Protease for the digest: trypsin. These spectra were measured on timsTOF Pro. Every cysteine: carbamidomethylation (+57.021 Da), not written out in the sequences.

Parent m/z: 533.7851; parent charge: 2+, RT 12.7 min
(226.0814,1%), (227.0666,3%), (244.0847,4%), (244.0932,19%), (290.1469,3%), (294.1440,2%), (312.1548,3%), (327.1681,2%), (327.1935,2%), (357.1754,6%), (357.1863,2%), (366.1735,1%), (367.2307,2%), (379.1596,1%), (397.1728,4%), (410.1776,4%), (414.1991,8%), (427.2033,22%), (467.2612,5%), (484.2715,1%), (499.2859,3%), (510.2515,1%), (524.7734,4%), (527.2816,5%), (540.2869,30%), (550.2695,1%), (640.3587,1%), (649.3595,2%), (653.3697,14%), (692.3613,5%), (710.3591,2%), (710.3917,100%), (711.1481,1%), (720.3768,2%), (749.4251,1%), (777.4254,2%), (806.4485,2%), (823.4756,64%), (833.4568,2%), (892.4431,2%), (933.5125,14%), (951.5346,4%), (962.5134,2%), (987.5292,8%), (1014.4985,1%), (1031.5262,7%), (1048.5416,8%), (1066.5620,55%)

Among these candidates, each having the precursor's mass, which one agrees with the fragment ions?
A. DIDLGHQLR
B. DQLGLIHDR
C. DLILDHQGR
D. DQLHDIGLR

Final answer: B, DQLGLIHDR. Count the b and y ions that match: 2 for A, 15 for B, 2 for C and 6 for D.

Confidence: 99%
Peak assignments: y2 = 290.1469; y3 = 427.2033; y4 = 540.2869; y5 = 653.3697; y5^2+ = 327.1935; y6 = 710.3917; y7 = 823.4756; y8 = 951.5346; b2 = 244.0932; b3 = 357.1754; b4 = 414.1991; b5 = 527.2816; b6 = 640.3587; b7 = 777.4254; b8 = 892.4431; y3-NH3 = 410.1776; y7-NH3 = 806.4485; y8-H2O = 933.5125; y8-H2O^2+ = 467.2612; b2-H2O = 226.0814; b2-NH3 = 227.0666; b4-NH3 = 397.1728; b5-NH3 = 510.2515; a5 = 499.2859; a7 = 749.4251; precursor-H2O^2+ = 524.7734; precursor = 1066.5620; internal IHD = 366.1735